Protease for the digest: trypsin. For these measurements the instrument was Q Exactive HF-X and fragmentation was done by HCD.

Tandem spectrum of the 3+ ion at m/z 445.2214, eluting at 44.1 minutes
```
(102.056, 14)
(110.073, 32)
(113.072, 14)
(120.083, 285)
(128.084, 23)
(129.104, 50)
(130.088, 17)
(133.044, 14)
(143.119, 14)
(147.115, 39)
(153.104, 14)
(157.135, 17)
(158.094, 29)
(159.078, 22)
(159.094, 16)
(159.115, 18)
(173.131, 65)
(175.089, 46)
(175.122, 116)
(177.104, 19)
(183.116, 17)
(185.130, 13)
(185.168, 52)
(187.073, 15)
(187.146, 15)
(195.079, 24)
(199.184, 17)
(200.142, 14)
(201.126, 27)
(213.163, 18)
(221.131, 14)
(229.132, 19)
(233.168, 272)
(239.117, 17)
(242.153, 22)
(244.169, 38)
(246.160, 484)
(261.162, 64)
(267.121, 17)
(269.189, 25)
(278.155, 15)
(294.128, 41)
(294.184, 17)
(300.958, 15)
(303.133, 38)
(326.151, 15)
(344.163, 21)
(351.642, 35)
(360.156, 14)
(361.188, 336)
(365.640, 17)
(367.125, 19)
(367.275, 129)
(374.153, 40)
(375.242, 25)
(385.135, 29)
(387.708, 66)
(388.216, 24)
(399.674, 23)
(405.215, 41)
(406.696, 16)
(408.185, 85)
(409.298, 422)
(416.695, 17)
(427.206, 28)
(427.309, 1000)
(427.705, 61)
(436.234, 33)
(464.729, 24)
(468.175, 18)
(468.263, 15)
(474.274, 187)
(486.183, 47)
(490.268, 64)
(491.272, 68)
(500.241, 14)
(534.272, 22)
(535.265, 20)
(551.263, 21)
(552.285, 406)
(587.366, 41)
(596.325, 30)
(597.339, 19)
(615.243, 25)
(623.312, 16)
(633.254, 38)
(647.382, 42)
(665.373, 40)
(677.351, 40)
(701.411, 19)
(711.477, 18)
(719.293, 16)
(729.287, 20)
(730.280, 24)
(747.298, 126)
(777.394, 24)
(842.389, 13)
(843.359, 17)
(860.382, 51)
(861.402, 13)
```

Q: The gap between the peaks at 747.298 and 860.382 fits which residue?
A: Gap of 113.084 observed, consistent with residue mass 113.084 for leucine or isoleucine (L/I).

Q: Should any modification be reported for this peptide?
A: Yes. What should be reported: carbamidomethylation on C1.

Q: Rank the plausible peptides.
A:
1. C[+57.0215]SHTFNLLDAR	99%

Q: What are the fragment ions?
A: y2 at 246.160, y3 at 361.188, Imm-F at 120.083, y4 at 474.274, b6 at 747.298, y1 at 175.122, b7 at 860.382, b4 at 486.183, b6++ at 374.153, b5 at 633.254, Imm-H at 110.073, b3 at 385.135, y1-NH3 at 158.094, b5-H2O at 615.243, y3-NH3 at 344.163, b6-H2O at 729.287, y2-NH3 at 229.132, b3-H2O at 367.125, y6 at 701.411, b4-H2O at 468.175, b7-NH3 at 843.359, y5++ at 294.184, b6-NH3++ at 365.640, SHT internal at 326.151, a1 at 133.044

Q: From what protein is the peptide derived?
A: Glycine--tRNA ligase alpha subunit (glyQ, A0AAW8R830, Carnobacterium divergens), residues 243 to 253 (other genes whose proteins hold it: 2).

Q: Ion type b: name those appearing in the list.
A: b3, b4, b5, b6 and b7.

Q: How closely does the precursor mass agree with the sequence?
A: The deviation from the calculated m/z of 445.2154 is +13.4 ppm.

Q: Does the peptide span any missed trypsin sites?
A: No site was missed.